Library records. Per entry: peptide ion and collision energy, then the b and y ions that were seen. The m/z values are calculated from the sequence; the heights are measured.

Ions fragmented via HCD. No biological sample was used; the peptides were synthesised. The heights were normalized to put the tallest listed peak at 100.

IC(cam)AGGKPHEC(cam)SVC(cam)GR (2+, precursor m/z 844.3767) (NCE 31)
175.1190 1 y1
232.1404 2 y2
274.1220 14 b2
345.1591 8 b3
392.1711 3 y3
402.1806 5 b4
459.2020 6 b5
502.7055 2 y8^2
551.2319 7 y9^2
578.2715 4 y5
587.2970 9 b6
615.2794 4 y10^2
643.7900 5 y11^2
672.3008 11 y12^2
684.3497 2 b7
707.8193 17 y13^2
738.3022 10 y6
787.8347 20 y14^2
821.4087 2 b8
867.3447 7 y7
950.4512 2 b9
1004.4037 7 y8
1101.4564 100 y9
1229.5514 2 y10
1286.5729 2 y11
1343.5944 7 y12
1414.6315 9 y13
1513.6345 1 b14

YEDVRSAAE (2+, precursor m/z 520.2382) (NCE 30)
148.0604 25 y1
219.0975 18 y2
293.1132 31 b2
408.1401 7 b3
632.3362 26 y6
663.3097 7 b5
747.3632 100 y7
821.3788 17 b7
876.4058 40 y8
892.4159 20 b8

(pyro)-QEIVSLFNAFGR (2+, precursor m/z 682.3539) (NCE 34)
175.1190 7 y1
232.1404 12 y2
241.0819 5 b2
354.1660 36 b3
379.2088 21 y3
450.2459 16 y4
453.2344 16 b4
540.2664 7 b5
564.2889 28 y5
711.3573 58 y6
824.4413 28 y7
911.4734 100 y8
1010.5418 13 y9

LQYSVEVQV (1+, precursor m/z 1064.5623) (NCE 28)
242.1499 100 b2
246.1448 25 y2
405.2133 40 b3
492.2453 25 b4
591.3137 35 b5
720.3563 62 b6
819.4247 44 b7

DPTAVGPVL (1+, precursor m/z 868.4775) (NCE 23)
314.1347 2 b3
328.2231 17 y3
385.1718 35 b4
385.2445 38 y4
484.2402 100 b5
484.3130 43 y5
541.2617 69 b6
555.3501 11 y6
638.3144 3 b7
656.3978 4 y7
737.3828 42 b8
753.4505 2 y8

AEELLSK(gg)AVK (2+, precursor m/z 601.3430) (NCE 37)
147.1128 17 y1
201.0870 100 b2
246.1812 8 y2
317.2183 18 y3
330.1296 54 b3
380.2398 2 y6^2
443.2137 7 b4
528.2902 2 b9^2
559.3562 16 y4
646.3882 58 y5
759.4723 43 y6
872.5564 20 y7
1001.5990 15 y8

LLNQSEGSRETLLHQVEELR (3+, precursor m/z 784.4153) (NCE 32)
175.1190 28 y1
227.1754 34 b2
288.2030 62 y2
341.2183 13 b3
417.2456 11 y3
455.7407 43 y7^2
469.2769 6 b4
512.2827 9 y8^2
546.2882 15 y4
556.3090 6 b5
568.8248 4 y9^2
608.3018 9 b11^2
619.3486 4 y10^2
645.3566 43 y5
742.3730 4 b7
773.4152 66 y6
789.9153 9 b14^2
805.4365 4 y13^2
833.9472 23 y14^2
853.9446 11 b15^2
898.4685 30 y15^2
903.4789 6 b16^2
910.4741 43 y7
941.9845 62 y16^2
968.0002 4 b17^2
1006.0138 34 y17^2
1023.5582 11 y8
1032.5215 11 b18^2
1063.0353 100 y18^2
1119.5773 17 y19^2
1136.6422 6 y9
1215.5964 15 b11
1328.6804 15 b12
1441.7645 19 b13

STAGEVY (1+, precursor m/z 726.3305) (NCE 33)
182.0812 35 y1
189.0870 28 b2
260.1241 15 b3
281.1496 57 y2
317.1456 73 b4
446.1881 100 b5
545.2566 15 b6

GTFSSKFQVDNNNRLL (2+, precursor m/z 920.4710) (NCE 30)
159.0764 3 b2
306.1448 3 b3
393.1768 10 b4
401.2871 6 y3
480.2089 6 b5
515.3300 10 y4
608.3038 10 b6
629.3729 13 y5
680.8702 19 y11^2
724.3862 19 y12^2
743.4158 58 y6
755.3723 29 b7
767.9023 23 y13^2
798.3817 19 b14^2
841.4365 29 y14^2
854.9237 19 b15^2
858.4428 58 y7
883.4308 16 b8
891.9603 6 y15^2
957.5112 45 y8
982.4993 13 b9
1085.5698 65 y9
1097.5262 13 b10
1232.6382 100 y10
1360.7332 16 y11
1447.7653 16 y12
1534.7972 10 y13